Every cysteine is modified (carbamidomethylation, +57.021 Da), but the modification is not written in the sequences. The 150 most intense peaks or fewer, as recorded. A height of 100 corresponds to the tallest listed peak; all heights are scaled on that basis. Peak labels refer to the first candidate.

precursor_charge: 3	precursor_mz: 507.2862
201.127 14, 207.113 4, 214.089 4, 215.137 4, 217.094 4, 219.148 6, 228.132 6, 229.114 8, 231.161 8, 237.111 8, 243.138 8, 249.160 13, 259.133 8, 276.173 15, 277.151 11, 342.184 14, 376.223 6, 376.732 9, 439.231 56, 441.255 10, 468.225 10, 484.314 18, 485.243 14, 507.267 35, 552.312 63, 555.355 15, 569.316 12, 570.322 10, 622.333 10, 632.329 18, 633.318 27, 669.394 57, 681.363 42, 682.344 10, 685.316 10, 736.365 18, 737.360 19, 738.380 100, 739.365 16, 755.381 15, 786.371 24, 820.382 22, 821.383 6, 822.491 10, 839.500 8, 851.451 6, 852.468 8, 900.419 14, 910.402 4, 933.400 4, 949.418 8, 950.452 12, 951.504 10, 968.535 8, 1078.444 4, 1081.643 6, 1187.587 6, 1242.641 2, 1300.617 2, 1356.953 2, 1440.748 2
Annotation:
* 439.231 = y3 +YTR
* 552.312 = y4 +I
* 681.363 = y5 +E
* 738.380 = y6 +G
* 851.451 = y7 +L
* 484.314 = b4
* 555.355 = b5 +A
* 669.394 = b6 +N
* 839.500 = b8 +LG
* 968.535 = b9 +E
* 1081.643 = b10 +I
* 951.504 = b9-NH3
Call: KELIANLGEIYTR
Estimated confidence: near certain
Mass error: -2.5 ppm
Matched intensity: 43%
Bonds covered: 7 of 12
Stretches of unproven order: K1-I4, Y11-R13

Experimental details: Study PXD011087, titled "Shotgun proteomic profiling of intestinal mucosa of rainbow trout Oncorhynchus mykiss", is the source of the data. The sample material stems from Oncorhynchus mykiss. Recorded for this sample: material: posterior intestinal mucosa; treatment: Yersinia ruckeri biotype 1 (CSF007-82) bath exposure; time: 3 days post exposure; extract: FASP tryptic digest. Proteolysis: trypsin. MS/MS acquired on TripleTOF 5600.